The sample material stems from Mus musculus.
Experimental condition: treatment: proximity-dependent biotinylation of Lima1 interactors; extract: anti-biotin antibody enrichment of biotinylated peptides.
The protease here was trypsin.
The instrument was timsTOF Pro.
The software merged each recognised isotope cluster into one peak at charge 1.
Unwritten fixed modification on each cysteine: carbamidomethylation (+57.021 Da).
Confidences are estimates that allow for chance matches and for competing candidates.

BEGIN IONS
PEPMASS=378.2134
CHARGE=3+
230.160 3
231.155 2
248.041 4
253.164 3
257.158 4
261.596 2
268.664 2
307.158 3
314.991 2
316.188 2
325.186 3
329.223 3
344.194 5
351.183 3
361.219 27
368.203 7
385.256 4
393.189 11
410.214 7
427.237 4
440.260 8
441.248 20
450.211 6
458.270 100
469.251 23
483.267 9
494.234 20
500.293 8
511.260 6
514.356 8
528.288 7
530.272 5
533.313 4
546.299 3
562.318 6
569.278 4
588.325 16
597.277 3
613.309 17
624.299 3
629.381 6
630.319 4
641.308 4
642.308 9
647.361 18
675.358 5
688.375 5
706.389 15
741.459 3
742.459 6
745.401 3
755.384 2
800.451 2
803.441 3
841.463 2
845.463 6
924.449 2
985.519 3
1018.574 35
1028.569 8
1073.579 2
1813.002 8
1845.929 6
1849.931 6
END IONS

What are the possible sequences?
NGVRTFPSVR - confident, 99%

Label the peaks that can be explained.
{"y3": 361.219, "y4": 458.270, "y6": 706.389, "y9": 1018.574, "b4": 427.237, "b5": 528.288, "b6": 675.358, "y2-NH3": 257.158, "y3-NH3": 344.194, "y4-H2O": 440.260, "y4-NH3": 441.248, "y6-H2O": 688.375, "y7-NH3": 845.463, "b4-NH3": 410.214, "b5-NH3": 511.260, "b7-NH3": 755.384, "a5": 500.293, "a6": 647.361}